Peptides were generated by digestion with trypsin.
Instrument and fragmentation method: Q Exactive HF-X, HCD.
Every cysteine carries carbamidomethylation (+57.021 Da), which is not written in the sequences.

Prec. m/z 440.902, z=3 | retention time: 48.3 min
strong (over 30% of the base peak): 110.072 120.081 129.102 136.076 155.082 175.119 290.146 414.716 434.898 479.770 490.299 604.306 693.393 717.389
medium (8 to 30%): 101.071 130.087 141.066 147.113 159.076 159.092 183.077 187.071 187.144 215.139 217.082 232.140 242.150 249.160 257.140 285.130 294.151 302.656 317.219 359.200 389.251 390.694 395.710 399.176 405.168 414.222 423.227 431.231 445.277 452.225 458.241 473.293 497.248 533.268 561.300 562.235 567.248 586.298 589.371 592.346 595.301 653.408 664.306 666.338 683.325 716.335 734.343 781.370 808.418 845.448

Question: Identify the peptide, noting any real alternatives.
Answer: QAYIQLAKDDR, probability 0.99

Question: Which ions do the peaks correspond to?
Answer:
101.071	a1
136.076	Imm-Y
175.119	y1
183.077	b2-NH3
242.150	int IQ
290.146	y2
302.656	y5++
359.200	y6++
405.168	y3
414.222	y7-H2O++
414.716	y7-NH3++
423.227	y7++
434.898	p-H2O+++
458.241	b4-H2O
479.770	y8++
533.268	y4
561.300	y9++
586.298	b5-H2O
604.306	b5
717.389	b6
845.448	y7
Another precursor seems to contribute: ADTFQGLK, 2+, precursor 440.23. Ions: y1 147.113, b2 187.071, y3 317.219, y4 445.277, y5 592.346, y6 693.393, y7 808.418